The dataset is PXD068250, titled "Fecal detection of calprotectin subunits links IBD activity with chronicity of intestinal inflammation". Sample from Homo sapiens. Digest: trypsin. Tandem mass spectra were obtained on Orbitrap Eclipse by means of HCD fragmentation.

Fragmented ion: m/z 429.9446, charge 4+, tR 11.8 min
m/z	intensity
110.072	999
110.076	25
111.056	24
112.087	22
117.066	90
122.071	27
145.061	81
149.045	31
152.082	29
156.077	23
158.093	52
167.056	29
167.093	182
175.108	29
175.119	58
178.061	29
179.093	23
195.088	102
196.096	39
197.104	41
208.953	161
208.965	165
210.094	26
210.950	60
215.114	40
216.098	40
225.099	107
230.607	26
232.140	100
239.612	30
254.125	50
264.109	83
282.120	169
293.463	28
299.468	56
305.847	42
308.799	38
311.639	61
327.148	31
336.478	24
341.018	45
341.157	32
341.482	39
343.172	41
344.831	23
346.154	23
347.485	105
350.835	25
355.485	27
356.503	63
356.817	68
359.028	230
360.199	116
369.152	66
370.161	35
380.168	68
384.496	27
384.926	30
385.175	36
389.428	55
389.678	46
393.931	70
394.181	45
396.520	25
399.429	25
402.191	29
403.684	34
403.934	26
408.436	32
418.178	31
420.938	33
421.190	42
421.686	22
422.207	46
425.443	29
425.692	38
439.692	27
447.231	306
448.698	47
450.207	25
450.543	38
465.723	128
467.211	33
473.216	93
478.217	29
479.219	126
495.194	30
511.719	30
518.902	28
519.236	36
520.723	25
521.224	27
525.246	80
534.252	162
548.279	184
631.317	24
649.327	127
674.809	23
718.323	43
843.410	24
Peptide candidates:
  SGHSGSHHSH(+57.02)TTSQGR (prob. 90%)
Molecular formula: C66H101N29O26
Bond coverage: 13 of 15
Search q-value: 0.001
Protein: Filaggrin (FLG, P20930)
Species: Homo sapiens
Neutral mass: 1715.749 Da
Peak labels:
- 175.119: y1
- 232.140: y2
- 360.199: y3
- 447.231: y4
- 548.279: y5
- 649.327: y6
- 843.410: y7
- 422.207: y7++
- 465.723: y8++
- 534.252: y9++
- 356.503: y9+++
- 402.191: y10+++
- 674.809: y12++
- 450.207: y12+++
- 718.323: y13++
- 479.219: y13+++
- 393.931: y14++++
- 145.061: b2
- 282.120: b3
- 369.152: b4
- 356.817: b10+++
- 158.093: y1-NH3
- 215.114: y2-NH3
- 343.172: y3-NH3
- 631.317: y6-H2O
- 525.246: y9-H2O++
- 264.109: b3-H2O
- 495.194: b6-H2O
- 117.066: a2
- 254.125: a3
- 341.157: a4
- 425.443: p-H2O++++
- 425.692: p-NH3++++
- 167.093: internal GH-CO
- 195.088: internal GH
- 197.104: internal HS-CO
- 216.098: internal SQ
- 225.099: internal HS
- 110.072: imm H
- 112.087: imm R-NH3
- 394.181: y14++++ isotope
- 450.543: y12+++ isotope